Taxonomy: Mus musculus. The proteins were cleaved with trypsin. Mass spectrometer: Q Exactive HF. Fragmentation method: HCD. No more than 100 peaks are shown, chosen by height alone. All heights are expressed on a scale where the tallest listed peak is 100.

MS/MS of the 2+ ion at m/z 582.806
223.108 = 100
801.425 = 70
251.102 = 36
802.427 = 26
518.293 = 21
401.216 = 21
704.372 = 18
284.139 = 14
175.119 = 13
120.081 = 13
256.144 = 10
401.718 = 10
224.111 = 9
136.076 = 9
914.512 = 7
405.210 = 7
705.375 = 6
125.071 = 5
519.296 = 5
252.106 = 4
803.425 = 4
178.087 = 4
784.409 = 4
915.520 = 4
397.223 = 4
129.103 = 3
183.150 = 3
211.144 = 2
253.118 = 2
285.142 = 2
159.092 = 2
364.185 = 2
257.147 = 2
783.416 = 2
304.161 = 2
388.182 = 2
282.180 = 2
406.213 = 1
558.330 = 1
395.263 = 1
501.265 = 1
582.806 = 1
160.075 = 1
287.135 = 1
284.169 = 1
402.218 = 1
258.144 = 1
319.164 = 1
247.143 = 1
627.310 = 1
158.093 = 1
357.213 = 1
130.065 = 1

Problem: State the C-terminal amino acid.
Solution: R = arginine.

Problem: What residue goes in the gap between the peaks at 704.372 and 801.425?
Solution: Peak-to-peak difference 97.053; matches proline (P), residue mass 97.053.

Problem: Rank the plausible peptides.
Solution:
- SYLPWLTER (almost certain)

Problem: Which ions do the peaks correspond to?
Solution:
mz,ion
136.076,immonium Y
158.093,y1-NH3
159.092,immonium W
175.119,y1
183.150,internal LP-CO
211.144,internal LP
223.108,a2
224.111,a2+i
251.102,b2
252.106,b2+i
256.144,internal PW-CO
257.147,internal PW-CO+i
284.139,internal PW
285.142,internal PW+i
287.135,y2-NH3
304.161,y2
364.185,b3
388.182,y3-NH3
397.223,internal LPW
401.216,y6^2
401.718,y6^2+i
402.218,y6^2+2i
405.210,y3
406.213,y3+i
501.265,y4-NH3
518.293,y4
519.296,y4+i
582.806,parent^2
627.310,internal PWLTE
704.372,y5
705.375,y5+i
783.416,y6-H2O
801.425,y6
802.427,y6+i
803.425,y6+2i
914.512,y7
915.520,y7+i